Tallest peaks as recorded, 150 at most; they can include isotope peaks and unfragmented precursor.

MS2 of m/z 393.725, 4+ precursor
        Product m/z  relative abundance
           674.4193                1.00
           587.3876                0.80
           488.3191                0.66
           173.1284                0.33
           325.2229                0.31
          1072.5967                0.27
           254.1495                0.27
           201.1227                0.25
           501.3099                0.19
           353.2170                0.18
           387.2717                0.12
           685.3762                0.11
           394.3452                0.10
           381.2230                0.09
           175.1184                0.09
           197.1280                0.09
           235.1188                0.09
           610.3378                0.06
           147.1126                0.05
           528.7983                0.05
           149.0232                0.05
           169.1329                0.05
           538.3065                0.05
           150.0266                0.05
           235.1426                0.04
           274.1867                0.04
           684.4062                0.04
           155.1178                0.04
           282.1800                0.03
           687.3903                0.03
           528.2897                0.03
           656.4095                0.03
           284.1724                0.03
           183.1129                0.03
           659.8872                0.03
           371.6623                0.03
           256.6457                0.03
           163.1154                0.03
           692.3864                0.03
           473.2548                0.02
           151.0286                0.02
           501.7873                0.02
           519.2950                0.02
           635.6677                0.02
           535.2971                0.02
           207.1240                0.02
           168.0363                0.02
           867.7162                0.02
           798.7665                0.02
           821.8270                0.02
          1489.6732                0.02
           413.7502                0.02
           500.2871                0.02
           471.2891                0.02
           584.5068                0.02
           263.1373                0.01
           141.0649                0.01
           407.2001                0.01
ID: (+26.02)-LGGVFAVRPNPGPHK
Conf.: 85%
Bond coverage: 9 of 14; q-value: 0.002; Measured neutral mass: 1570.871 Da
Identified fragments: 147.1126 (y1), 169.1329 (a2), 197.1280 (b2), 254.1495 (b3), 284.1724 (y2), 325.2229 (a4), 353.2170 (b4), 381.2230 (y3), 413.7502 (b8(2+)), 500.2871 (b5), 519.2950 (b10(2+)), 528.2897 (y10-17(2+)), 535.2971 (y5), 610.3378 (y11(2+)), 1072.5967 (y10)

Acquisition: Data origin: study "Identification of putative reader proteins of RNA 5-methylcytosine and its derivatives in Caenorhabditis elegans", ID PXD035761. Sample from Caenorhabditis elegans. RNA pulldown study to find proteins that read 5-methylcytosine (m5C) and its oxidised derivatives (hm5C, hm5Cm, f5C) in C. elegans. Biotinylated RNA baits carrying modified cytosines in single-strand, double-strand and loop contexts were incubated with whole-worm lysates from gravid adults, with beads-only and unmodified-C baits as controls, in biological triplicate. Conditions of this sample: material: whole worm lysate, RNA bait pulldown; time: gravid adult; medium: NGM plates with E. coli HB101. The protease used was trypsin. The data come from Q Exactive. Fragment m/z values are singly charged equivalents where a charge could be assigned, and as recorded otherwise.